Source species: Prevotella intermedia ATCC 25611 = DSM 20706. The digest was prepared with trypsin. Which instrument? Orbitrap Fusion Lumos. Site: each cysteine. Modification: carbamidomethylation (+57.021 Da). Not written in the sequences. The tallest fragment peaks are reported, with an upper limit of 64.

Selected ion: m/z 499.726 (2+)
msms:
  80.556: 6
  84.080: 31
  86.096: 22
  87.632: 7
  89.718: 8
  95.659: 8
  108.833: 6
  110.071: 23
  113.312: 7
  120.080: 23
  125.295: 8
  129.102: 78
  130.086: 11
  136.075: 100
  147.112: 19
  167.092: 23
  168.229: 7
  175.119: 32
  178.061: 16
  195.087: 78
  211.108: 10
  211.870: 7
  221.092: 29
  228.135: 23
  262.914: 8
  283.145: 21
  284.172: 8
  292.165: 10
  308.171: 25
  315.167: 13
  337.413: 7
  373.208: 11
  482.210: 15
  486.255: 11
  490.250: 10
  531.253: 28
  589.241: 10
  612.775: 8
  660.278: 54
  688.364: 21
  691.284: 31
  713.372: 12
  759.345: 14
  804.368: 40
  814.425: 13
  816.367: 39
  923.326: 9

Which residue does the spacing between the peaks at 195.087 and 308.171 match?
Here the gap is 113.084, a match for leucine or isoleucine (L/I) with its residue mass of 113.084.

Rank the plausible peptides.
GHLCPSGDR - 0.99

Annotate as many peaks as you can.
86.096 Imm-L/I | 110.071 Imm-H | 167.092 a2 | 175.119 y1 | 195.087 b2 | 308.171 b3 | 531.253 y5 | 691.284 y6 | 804.368 y7

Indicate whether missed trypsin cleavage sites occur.
No, none.